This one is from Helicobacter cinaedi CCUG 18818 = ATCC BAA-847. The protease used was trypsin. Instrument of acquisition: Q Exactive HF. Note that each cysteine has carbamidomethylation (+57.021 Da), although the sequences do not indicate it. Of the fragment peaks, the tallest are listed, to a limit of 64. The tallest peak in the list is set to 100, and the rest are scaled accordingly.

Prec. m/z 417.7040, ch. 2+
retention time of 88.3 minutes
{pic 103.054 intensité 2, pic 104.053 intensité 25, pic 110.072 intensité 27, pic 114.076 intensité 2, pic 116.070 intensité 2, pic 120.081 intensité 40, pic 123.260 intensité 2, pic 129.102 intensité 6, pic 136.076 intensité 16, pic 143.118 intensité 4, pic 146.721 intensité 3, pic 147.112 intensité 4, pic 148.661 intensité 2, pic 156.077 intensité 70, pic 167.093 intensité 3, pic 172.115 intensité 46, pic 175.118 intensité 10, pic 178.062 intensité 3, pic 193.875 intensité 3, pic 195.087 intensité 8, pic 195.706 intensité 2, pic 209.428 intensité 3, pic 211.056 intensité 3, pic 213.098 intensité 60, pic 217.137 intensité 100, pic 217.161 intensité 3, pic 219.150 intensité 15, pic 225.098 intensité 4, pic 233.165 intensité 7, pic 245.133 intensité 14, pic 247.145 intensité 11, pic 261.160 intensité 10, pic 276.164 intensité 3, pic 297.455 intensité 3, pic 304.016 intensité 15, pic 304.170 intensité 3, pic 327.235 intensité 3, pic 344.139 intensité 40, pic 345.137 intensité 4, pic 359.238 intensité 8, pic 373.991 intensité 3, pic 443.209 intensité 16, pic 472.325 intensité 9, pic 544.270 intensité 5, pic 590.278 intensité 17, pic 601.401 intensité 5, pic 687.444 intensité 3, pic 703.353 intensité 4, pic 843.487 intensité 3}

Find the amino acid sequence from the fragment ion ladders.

Converting the precursor at m/z 417.7040 (2+) to neutral mass gives 833.393 Da.

Reading from the C-terminal end, the y series starts at water plus a proton (19.018):
y1 156.077: +137.059 = H
y2 213.098: +57.021 = G
y3 344.139: +131.041 = M
y4 443.209: +99.070 = V
y5 590.278: +147.069 = F
y6 703.353: +113.075 = L/I
End of the y ladder to MH+: 131.05 = M

Result: MLFVMGH, 833.393 Da (calculated). Telling L from I takes more than these masses.

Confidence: 0.99
Interpreted peaks: imm M 104.053; imm H 110.072; imm F 120.081; y1 156.077; y2-H2O 195.087; y2 213.098; a2 217.137; int FV-CO 219.150; int LF-CO 233.165; b2 245.133; int FV 247.145; int LF 261.160; y3 344.139; y4 443.209; y5 590.278; y6 703.353